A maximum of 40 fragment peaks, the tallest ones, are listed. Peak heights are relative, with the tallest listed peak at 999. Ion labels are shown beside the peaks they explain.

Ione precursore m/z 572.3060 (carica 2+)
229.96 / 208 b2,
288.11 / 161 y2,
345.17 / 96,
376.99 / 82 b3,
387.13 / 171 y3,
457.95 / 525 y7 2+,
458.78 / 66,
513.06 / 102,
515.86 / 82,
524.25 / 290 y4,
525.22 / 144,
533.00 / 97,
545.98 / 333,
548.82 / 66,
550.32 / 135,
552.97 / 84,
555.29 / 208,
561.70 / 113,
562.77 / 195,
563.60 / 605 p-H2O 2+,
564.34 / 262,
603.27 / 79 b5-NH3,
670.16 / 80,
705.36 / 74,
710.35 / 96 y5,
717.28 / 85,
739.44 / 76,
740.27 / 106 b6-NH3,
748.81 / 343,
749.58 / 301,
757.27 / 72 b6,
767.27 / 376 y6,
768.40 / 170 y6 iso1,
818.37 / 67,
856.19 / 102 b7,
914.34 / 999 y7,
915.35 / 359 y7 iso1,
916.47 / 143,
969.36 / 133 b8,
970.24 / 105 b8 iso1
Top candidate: TQFGWHVIR 99%
Mods: none
Formula: C54H78N16O12
Monoisotopic mass: 1142.5985 Da
Matched intensity: 60%
Cleavages seen: 7 of 8
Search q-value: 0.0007

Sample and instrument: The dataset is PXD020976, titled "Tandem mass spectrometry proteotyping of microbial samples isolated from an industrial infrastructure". Digestion enzyme: trypsin. These spectra were measured on LTQ Orbitrap. Fragment tolerance: 0.5 m/z.